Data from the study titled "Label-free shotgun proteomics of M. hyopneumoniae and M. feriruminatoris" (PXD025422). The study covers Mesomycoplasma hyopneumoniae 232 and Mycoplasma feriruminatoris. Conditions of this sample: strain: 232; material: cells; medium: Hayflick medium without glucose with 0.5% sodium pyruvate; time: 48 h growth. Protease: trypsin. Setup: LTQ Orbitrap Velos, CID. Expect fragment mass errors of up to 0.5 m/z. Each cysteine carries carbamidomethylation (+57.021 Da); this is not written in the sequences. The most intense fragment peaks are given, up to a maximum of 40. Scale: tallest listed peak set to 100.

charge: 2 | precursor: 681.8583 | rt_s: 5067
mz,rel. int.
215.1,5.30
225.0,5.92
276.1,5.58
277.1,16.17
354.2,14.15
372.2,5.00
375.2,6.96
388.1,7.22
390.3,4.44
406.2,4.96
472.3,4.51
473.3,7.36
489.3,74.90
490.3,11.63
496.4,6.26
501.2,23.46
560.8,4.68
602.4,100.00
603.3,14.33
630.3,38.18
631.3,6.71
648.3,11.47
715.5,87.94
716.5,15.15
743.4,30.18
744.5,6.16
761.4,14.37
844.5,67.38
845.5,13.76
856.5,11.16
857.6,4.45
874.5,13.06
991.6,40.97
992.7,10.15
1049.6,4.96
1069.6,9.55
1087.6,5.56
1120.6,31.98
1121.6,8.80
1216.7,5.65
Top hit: EIEFEIINVEK, firm, 99%
Modified residues: none
Error: -4.3 ppm
Share of listed intensity explained: 93%
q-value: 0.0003
Protein: Uncharacterized protein (mhp493, Q600G2)
Residues: 1125-1135
Observed mass: 1361.702 Da
Order not fixed by the main ion series: E1-I2, E10-K11
Matched peaks: y2 (276.1), y3 (375.2), y4 (489.3), y5 (602.4), y6 (715.5), y7 (844.5), y8 (991.6), y8²⁺ (496.4), y9 (1120.6), y9²⁺ (560.8), b3 (372.2), b5 (648.3), b6 (761.4), b7 (874.5), b9 (1087.6), y4-NH3 (472.3), b2-H2O (225.0), b3-H2O (354.2), b4-H2O (501.2), b5-H2O (630.3), b6-H2O (743.4), b7-H2O (856.5), b9-H2O (1069.6), a2 (215.1), y4 M+1 (490.3), y5 M+1 (603.3), b5-H2O M+1 (631.3), y6 M+1 (716.5), b6-H2O M+1 (744.5), y7 M+1 (845.5), b7-H2O M+1 (857.6), y8 M+1 (992.7), y9 M+1 (1121.6)